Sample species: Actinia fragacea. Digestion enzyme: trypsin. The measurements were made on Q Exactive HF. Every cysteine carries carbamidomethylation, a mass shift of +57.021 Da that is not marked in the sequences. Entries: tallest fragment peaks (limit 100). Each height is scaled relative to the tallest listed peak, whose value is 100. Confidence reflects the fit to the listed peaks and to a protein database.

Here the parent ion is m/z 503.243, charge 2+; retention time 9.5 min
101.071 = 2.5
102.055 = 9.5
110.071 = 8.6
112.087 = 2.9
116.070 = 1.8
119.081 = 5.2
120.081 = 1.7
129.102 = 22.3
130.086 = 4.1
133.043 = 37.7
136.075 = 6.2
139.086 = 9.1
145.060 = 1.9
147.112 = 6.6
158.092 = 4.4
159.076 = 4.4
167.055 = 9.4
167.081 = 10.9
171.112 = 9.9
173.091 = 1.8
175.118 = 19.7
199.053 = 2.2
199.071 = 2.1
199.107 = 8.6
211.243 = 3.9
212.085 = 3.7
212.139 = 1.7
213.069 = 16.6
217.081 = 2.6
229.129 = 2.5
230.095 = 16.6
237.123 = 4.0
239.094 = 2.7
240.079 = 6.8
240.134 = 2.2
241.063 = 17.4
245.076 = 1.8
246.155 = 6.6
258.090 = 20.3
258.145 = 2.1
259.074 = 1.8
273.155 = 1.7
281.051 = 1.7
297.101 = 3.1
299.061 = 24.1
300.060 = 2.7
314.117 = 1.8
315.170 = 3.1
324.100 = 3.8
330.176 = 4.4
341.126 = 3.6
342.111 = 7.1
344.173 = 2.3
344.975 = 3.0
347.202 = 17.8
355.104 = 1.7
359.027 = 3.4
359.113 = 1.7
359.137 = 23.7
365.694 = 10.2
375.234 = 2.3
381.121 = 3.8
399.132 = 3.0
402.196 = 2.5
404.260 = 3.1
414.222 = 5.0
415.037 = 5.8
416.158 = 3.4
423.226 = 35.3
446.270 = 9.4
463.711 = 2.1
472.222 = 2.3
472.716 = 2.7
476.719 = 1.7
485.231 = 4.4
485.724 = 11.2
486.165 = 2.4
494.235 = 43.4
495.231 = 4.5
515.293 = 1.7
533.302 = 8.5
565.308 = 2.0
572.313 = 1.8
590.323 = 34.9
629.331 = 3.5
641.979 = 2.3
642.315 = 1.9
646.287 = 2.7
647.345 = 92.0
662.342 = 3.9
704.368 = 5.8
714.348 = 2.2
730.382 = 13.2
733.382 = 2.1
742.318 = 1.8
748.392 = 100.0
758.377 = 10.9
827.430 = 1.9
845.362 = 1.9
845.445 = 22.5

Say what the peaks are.
m/z 175.118: y1
m/z 246.155: y2
m/z 347.202: y3
m/z 446.270: y4
m/z 590.323: y6
m/z 647.345: y7
m/z 748.392: y8
m/z 845.445: y9
m/z 423.226: y9(2+)
m/z 258.090: b2
m/z 359.137: b3
m/z 416.158: b4
m/z 158.092: y1-17
m/z 229.129: y2-17
m/z 330.176: y3-17
m/z 572.313: y6-18
m/z 629.331: y7-18
m/z 315.170: y7-18(2+)
m/z 730.382: y8-18
m/z 365.694: y8-18(2+)
m/z 827.430: y9-18
m/z 414.222: y9-18(2+)
m/z 240.079: b2-18
m/z 341.126: b3-18
m/z 742.318: b8-18
m/z 133.043: a1
m/z 230.095: a2
m/z 494.235: p-18(2+)
m/z 145.060: int(GS)
m/z 159.076: int(TG)
m/z 171.112: int(PT-28)
m/z 173.091: int(TA)
m/z 199.107: int(PT)
m/z 240.134: int(GVT-18)
m/z 258.145: int(GVT)
m/z 112.087: R-17 immonium

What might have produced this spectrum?
CPTGSGVTAR
Conf.: near certain, 98%

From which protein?
trans-L-3-hydroxyproline dehydratase (LOC116300698, A0A6P8IFF2, Actinia tenebrosa), residues 265 to 274.

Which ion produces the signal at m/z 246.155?
m/z 246.155 = y2; the last 2 residues (AR), charge 1+.